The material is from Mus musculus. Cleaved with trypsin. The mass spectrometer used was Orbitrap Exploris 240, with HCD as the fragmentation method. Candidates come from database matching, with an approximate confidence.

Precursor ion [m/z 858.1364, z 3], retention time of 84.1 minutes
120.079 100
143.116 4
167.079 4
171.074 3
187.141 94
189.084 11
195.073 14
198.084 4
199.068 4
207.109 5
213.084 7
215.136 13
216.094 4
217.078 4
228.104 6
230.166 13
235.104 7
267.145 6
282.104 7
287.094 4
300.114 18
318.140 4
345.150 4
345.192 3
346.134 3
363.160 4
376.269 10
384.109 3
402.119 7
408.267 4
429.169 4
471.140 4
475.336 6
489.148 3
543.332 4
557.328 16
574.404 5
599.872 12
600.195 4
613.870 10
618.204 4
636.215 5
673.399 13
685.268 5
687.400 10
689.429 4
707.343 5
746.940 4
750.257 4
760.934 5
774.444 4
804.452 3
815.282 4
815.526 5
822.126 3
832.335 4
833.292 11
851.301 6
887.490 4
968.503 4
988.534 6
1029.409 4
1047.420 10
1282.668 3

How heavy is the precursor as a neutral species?
Using (m/z − 1.00728) × 3, the mass is 2571.387 Da.

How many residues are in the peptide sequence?
The peptide is 16 residues long.

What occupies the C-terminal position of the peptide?
Lysine, K.

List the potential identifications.
(tmt)-DLK(tmt)PSNIFFTM(ox)DDVVK(tmt) [0.99]

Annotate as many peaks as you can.
376.269 is y1; 475.336 is y2; 574.404 is y3; 689.429 is y4; 804.452 is y5; 345.192 is b1; 815.526 is b3; 408.267 is b3^2; 557.328 is b6^2; 613.870 is b7^2; 687.400 is b8^2; 760.934 is b9^2; 887.490 is y6-CH4SO; 988.534 is y7-CH4SO; 1282.668 is y9-CH4SO; 120.079 is Imm-F; 230.166 is tag ion

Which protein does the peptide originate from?
Eukaryotic translation initiation factor 2-alpha kinase 3 (Eif2ak3, Q9Z2B5), residues 935 to 950.

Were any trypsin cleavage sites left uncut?
No.